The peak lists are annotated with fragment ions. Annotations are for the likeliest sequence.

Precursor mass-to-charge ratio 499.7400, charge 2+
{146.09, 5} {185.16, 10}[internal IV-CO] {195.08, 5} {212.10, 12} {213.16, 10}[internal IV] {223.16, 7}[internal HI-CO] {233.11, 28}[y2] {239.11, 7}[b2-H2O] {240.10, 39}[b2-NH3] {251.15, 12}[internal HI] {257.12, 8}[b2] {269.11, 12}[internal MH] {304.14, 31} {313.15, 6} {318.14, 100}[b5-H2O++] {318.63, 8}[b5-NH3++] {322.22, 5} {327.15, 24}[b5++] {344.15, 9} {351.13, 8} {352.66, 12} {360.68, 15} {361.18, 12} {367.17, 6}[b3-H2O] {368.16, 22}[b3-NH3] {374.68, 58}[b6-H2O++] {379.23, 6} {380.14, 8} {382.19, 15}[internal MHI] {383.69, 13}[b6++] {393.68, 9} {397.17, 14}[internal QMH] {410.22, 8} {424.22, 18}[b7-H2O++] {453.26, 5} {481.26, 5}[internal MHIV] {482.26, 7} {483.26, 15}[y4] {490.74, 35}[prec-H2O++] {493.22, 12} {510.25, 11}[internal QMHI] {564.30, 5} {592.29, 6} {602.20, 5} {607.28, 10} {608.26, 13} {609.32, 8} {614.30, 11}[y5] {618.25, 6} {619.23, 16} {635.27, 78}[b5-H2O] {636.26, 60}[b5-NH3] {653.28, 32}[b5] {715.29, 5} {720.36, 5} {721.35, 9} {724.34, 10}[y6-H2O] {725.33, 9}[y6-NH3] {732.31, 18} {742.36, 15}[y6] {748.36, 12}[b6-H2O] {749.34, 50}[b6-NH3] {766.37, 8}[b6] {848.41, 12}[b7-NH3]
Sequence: QQQMHIVD (prob. 99%)
Modified residues: none
Calculated monoisotopic mass: 997.4651 Da
Mass error: +0.3 ppm
Backbone bonds with an ion: 5 of 7
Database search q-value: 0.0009
Measured neutral mass: 997.465 Da
Cleavage: one end was not made by the enzyme
Stretches of unproven order: V7-D8

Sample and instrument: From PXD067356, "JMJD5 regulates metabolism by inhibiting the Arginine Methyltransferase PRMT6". The study's record names Homo sapiens and Mus musculus. Experimental condition: genotype: JMJD5 catalytically dead mutant. The sample was digested using trypsin. The mass spectrometer used was Orbitrap Fusion Lumos, with HCD as the fragmentation method.